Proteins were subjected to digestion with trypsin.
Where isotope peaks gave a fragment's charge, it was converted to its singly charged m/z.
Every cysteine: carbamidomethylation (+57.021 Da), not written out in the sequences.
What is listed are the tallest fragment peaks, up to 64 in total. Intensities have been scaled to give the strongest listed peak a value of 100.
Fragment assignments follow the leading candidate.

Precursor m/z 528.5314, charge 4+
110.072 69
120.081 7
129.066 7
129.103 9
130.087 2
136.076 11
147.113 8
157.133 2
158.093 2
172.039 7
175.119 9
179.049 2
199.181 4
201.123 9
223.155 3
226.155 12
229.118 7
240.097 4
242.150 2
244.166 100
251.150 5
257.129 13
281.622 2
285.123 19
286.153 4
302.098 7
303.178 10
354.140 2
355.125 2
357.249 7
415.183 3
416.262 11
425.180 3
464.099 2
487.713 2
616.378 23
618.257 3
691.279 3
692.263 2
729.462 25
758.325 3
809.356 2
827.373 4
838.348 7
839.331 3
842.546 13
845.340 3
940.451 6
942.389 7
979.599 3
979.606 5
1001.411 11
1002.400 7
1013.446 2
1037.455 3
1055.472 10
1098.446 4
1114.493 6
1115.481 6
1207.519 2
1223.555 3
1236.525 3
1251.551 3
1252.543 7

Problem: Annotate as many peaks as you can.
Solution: 110.07 -> H immonium; 120.08 -> F immonium; 136.08 -> Y immonium; 158.09 -> y1-NH3+; 175.12 -> y1+; 201.12 -> int. LS; 223.16 -> int. LH-CO; 240.10 -> b2-NH3+; 242.15 -> int. LQ; 251.15 -> int. LH; 281.62 -> b5-H2O++; 286.15 -> y2-NH3+; 303.18 -> y2+; 354.14 -> b3-H2O+; 355.13 -> b3-NH3+; 416.26 -> y3+; 425.18 -> b4-H2O+; 616.38 -> y5+; 691.28 -> b6-H2O+; 692.26 -> b6-NH3+; 729.46 -> y6+; 838.35 -> b7-H2O+; 839.33 -> b7-NH3+; 842.55 -> y7+; 979.61 -> y8+; 1001.41 -> b8-H2O+; 1002.40 -> b8-NH3+; 1114.49 -> b9-H2O+; 1115.48 -> b9-NH3+; 1251.55 -> b10-H2O+; 1252.54 -> b10-NH3+

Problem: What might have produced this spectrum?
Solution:
* QQDAHEFYLHLLSLLQR 99%

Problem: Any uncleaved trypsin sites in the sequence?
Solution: No.